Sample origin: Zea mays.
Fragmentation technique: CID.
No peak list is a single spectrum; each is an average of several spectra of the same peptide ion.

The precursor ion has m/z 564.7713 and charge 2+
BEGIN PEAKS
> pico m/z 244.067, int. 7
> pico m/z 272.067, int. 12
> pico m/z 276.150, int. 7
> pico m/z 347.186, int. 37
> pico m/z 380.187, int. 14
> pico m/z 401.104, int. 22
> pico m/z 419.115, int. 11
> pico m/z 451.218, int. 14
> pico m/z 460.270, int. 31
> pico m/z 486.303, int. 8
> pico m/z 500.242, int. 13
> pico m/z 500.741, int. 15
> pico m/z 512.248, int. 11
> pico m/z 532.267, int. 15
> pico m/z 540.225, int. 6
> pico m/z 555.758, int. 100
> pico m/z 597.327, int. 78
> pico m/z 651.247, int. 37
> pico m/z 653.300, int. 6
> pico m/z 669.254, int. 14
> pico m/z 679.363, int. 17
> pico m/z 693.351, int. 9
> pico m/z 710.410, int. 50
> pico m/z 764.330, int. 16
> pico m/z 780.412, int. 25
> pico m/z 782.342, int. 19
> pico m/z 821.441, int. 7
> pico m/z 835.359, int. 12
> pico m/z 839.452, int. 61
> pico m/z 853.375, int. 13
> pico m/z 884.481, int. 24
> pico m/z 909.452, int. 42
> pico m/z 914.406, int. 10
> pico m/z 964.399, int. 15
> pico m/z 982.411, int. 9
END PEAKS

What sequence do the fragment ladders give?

A precursor at m/z 564.7713 with charge 2+ means a neutral mass of 1127.528 Da.

y-ion ladder, read starting at the C-terminus, from H2O plus a proton (19.018):
y2 276.150: +257.132 = a gap consistent with A + W, or E + K, or R + T
y3 347.186: +71.036 = A
y4 460.270: +113.084 = L/I
y5 597.327: +137.057 = H
y6 710.410: +113.083 = L/I
y7 839.452: +129.042 = E
Whole peptide (MH+) minus the last y ion: 289.08 = a gap consistent with C + W

Stepping through the b ions from the N-terminus, beginning from a proton (1.007):
b ion 419.115: +418.108 = a gap of unknown composition
b ion 669.254: +250.139 = a gap consistent with H + L/I
b ion 782.342: +113.088 = L/I
b ion 853.375: +71.033 = A
b ion 982.411: +129.036 = E
Interval from the last b ion to the full peptide (MH+ less H2O): 128.11 = K

Sequence with mass gaps: [289.08]ELHLAEK. L is written for L/I.

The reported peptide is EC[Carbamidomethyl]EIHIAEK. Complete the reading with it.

289.08 = EC[Carbamidomethyl] (calculated 289.073)
Its calculated mass is 1127.528 Da, and the precursor gives 1127.528.

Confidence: 0.99
Fragment annotation: 276.150: y2 +EK, 347.186: y3 +A, 460.270: y4 +I, 597.327: y5 +H, 710.410: y6 +I, 839.452: y7 +E, 500.242: y8^2+ +C[Carbamidomethyl], 419.115: b3 +EC[Carbamidomethyl]E, 669.254: b5 +IH, 782.342: b6 +I, 853.375: b7 +A, 982.411: b8 +E, 821.441: y7-H2O, 272.067: b2-H2O, 401.104: b3-H2O, 651.247: b5-H2O, 764.330: b6-H2O, 835.359: b7-H2O, 964.399: b8-H2O, 555.758: parent-H2O^2+, 380.187: int(EIH), 451.218: int(HIAE), 500.741: y8^2+ isotope